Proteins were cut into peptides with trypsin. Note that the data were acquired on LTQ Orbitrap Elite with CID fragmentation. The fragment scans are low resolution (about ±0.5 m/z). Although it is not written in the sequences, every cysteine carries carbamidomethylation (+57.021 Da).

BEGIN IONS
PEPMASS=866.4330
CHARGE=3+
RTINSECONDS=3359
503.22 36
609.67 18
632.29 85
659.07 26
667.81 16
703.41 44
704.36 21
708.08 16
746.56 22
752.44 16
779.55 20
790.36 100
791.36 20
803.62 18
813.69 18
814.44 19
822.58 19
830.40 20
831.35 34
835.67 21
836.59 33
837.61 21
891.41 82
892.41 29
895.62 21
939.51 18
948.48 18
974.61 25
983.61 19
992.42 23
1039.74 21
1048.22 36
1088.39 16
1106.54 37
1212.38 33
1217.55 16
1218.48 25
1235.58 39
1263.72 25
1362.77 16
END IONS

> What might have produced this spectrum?
LEHTINNLDNVVENTTSAESQIR
Chance of being right: 0.99

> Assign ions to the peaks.
503.22 y4, 632.29 y5, 703.41 y6, 790.36 y7, 891.41 y8, 992.42 y9, 1106.54 y10, 1235.58 y11, 667.81 y12 2+, 1263.72 b11, 1362.77 b12, 746.56 b13 2+, 803.62 b14 2+, 983.61 b18 2+, 1048.22 b19 2+, 1212.38 b22 2+, 1217.55 y11-H2O, 1218.48 y11-NH3, 895.62 b16-H2O 2+, 974.61 b18-H2O 2+, 704.36 y6 13C, 791.36 y7 13C, 892.41 y8 13C

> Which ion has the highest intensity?
Peak m/z 790.36 -> y7: the last 7 residues (SAESQIR), charge 1+.